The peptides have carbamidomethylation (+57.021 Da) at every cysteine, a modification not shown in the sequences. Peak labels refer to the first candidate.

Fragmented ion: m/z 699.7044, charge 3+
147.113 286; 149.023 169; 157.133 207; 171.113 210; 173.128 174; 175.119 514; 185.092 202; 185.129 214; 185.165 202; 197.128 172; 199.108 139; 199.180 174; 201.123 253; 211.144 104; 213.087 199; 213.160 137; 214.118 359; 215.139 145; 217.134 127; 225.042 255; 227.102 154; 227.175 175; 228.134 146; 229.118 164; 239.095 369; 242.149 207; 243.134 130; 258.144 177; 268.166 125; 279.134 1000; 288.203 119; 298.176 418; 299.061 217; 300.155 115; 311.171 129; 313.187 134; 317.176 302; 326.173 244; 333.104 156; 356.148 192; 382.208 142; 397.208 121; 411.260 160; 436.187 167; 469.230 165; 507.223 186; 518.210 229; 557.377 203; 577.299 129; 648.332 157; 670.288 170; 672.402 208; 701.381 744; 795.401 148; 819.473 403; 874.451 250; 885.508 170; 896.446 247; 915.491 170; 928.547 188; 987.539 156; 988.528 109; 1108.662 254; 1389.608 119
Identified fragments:
| m/z | ion |
|---|---|
| 175.119 | y1 |
| 288.203 | y2 |
| 557.377 | y5 |
| 672.402 | y6 |
| 819.473 | y7 |
| 896.446 | b17-H2O^2 |
Candidate peptides:
  DDPTISHTANLLFDVAVLR (0.90)
Explained intensity: 12%
Bonds covered: 5 of 18
Observed mass: 2096.091 Da
Residues whose order the peaks leave open: D1-L12, V15-V17

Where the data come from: Taxon: Schistosoma mansoni. Protein digestion was performed with trypsin.